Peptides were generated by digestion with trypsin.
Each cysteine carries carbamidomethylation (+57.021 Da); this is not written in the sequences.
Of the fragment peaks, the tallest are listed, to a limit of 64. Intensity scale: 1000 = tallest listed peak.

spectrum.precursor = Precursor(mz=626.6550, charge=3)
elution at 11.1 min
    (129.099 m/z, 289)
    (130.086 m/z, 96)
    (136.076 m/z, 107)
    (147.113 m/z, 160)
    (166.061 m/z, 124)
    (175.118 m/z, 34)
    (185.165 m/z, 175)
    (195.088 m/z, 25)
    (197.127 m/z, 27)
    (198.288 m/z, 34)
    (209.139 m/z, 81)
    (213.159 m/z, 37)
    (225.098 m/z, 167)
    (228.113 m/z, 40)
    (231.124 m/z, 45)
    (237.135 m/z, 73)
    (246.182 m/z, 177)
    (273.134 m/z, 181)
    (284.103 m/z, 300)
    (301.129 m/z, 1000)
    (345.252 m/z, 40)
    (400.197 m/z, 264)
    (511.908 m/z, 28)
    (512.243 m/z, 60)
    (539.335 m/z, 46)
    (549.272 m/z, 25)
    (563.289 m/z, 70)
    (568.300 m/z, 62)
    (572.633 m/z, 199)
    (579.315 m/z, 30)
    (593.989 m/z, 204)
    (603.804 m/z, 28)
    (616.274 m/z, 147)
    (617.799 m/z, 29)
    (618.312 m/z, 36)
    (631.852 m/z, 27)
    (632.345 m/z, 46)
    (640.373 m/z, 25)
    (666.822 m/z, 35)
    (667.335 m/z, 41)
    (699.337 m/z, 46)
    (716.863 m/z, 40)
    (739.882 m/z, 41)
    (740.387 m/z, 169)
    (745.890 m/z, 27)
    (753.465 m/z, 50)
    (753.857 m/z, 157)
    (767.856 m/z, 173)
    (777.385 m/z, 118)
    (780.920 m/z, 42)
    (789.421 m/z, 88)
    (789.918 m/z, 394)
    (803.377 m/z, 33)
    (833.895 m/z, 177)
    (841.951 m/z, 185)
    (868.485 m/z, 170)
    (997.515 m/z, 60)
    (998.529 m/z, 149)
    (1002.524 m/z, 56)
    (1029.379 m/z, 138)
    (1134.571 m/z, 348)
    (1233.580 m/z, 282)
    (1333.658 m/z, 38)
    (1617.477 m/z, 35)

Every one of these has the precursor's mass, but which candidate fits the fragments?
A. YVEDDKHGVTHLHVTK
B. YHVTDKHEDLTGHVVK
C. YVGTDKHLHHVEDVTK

Selected: B, YHVTDKHEDLTGHVVK. Matched ions (b and y): 1 for A, 15 for B and 1 for C.

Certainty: high
Ion assignments:
- y1-NH3, 130.09
- imm Y, 136.08
- y1, 147.11
- internal GH, 195.09
- internal HV-CO, 209.14
- internal HV, 237.14
- y2, 246.18
- a2, 273.13
- b2, 301.13
- y3, 345.25
- b3, 400.20
- y5, 539.34
- b5, 616.27
- y11(2+), 631.85
- y6, 640.37
- y13(2+), 739.88
- y7, 753.47
- y14-NH3(2+), 780.92
- y14(2+), 789.42
- y8, 868.49
- y9, 997.52
- y10, 1134.57